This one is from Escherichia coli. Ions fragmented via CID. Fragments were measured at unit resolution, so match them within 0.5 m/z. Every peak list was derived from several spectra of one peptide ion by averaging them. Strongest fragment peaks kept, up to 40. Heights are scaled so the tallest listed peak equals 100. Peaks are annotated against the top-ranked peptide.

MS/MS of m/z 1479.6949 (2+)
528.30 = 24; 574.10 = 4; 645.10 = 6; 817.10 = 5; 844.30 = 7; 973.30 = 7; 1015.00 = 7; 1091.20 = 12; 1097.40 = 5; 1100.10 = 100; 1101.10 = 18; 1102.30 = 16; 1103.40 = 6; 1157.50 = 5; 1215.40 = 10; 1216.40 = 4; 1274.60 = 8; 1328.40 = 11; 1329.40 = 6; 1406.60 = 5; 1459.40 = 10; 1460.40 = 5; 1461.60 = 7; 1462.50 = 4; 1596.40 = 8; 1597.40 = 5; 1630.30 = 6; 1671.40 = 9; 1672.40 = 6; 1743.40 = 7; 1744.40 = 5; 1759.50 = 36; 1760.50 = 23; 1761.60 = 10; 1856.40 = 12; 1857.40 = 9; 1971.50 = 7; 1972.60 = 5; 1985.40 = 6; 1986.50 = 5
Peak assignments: 528.30 = y5, 844.30 = y8, 973.30 = y9, 1215.40 = y11, 1328.40 = y12, 1459.40 = y13, 1596.40 = y14, 1759.50 = y15, 1971.50 = y17, 1015.00 = y18++, 1100.10 = y20++, 1157.50 = y21++, 1274.60 = y23++, 574.10 = b5, 645.10 = b6, 817.10 = b8, 1630.30 = b15, 1743.40 = b16, 1856.40 = b17, 1985.40 = b18, 1091.20 = y20-H2O++ or y20-NH3++, 1216.40 = y11 13C, 1329.40 = y12 13C, 1460.40 = y13 13C, 1597.40 = y14 13C, 1744.40 = b16 13C, 1760.50 = y15 13C, 1857.40 = b17 13C, 1972.60 = y17 13C, 1986.50 = b18 13C
ID: Q[Gln->pyro-Glu]VAEYADGIGPDYHMLIEETSQPGNIK
Posterior probability: 99%
Molecular formula: C130H196N32O45S
Calculated monoisotopic mass: 2957.3753 Da
Bond coverage: 16 of 26
Protein: Glycerophosphodiester phosphodiesterase, periplasmic (glpQ, P09394)
Order not shown by the fragments: Q1-E4, P11-D12, T20-Q22, P23-K27